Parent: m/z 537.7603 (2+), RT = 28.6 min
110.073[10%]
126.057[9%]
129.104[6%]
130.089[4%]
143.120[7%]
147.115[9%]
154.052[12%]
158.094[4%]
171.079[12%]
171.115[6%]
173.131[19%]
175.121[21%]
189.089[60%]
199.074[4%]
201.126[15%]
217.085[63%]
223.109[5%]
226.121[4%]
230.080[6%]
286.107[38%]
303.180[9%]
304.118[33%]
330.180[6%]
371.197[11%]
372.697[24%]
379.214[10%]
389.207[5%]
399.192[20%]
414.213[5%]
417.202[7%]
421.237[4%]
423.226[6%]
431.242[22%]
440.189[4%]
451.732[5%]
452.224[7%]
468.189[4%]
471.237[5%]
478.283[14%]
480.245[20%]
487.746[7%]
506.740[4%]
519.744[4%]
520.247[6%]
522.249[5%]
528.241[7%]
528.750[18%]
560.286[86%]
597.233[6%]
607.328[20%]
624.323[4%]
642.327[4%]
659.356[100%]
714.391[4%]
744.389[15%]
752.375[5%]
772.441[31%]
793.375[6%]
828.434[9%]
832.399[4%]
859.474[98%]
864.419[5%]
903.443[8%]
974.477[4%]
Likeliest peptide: DGGTHEVGFR
Certainty: 99%
Elemental formula: C45H67N15O16
Calculated monoisotopic mass: 1073.4890 Da
Precursor error: +15.8 ppm
Matched intensity: 19%
Bonds covered: 8 of 9
Measured neutral mass: 1073.506 Da
Cleavage: one end was not made by the enzyme
Fragment ions: 175.121: y1; 379.214: y3; 478.283: y4; 607.328: y5; 744.389: y6; 372.697: y6 2+; 423.226: y7 2+; 451.732: y8 2+; 480.245: y9 2+; 230.080: b3; 468.189: b5; 597.233: b6; 158.094: y1-NH3; 414.213: y7-H2O 2+; 471.237: y9-H2O 2+; 528.750: parent-H2O 2+; 110.073: immonium H

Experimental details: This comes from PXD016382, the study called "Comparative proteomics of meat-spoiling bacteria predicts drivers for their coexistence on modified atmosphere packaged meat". Digestion protease: trypsin. How were the spectra acquired? On Q Exactive HF-X, using HCD.